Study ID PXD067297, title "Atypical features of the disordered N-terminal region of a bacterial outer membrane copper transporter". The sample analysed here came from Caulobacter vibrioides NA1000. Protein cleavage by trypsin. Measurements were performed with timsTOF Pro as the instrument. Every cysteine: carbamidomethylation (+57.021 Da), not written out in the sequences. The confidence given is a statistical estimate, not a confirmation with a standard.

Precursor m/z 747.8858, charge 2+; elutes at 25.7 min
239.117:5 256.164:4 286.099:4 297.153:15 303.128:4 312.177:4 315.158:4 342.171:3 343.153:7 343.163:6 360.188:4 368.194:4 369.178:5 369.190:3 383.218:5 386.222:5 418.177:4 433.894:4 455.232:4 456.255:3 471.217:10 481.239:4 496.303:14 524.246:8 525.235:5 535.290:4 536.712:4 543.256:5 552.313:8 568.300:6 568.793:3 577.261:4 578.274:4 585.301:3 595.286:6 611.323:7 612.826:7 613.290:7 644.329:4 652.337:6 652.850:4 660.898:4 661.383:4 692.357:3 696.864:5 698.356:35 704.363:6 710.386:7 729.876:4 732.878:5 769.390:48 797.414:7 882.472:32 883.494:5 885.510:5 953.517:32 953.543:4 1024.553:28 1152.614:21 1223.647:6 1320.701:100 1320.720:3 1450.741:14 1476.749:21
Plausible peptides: {"SSPAQAALASDIAHR": "firm, 99%"}
Mods: none
Formula: C62H103N21O22
Calculated monoisotopic mass: 1493.7587 Da
Intensity explained: 70%
Backbone bonds with an ion: 13 of 14
Protein match: Conserved hypothetical cytosolic protein (CCNA_00524, A0A0H3C5N5)
Termini: one end was not made by the enzyme
Order not shown by the fragments: H14-R15
Assignments: 256.164 is internal AAL, 297.153 is internal PAQ, 312.177 is y(2), 343.163 is b(4), 368.194 is internal PAQA, 383.218 is y(3), 471.217 is b(5), 496.303 is y(4), 524.246 is b(6)-H2O, 525.235 is b(6)-NH3, 552.313 is internal PAQAAL, 568.300 is y(11)-NH3++, 585.301 is a(7), 595.286 is b(7)-H2O, 611.323 is y(5), 613.290 is b(7), 652.337 is y(13)-NH3++, 698.356 is y(6), 704.363 is y(14)++, 769.390 is y(7), 797.414 is b(9), 882.472 is y(8), 953.517 is y(9), 1024.553 is y(10), 1152.614 is y(11), 1223.647 is y(12), 1320.701 is y(13)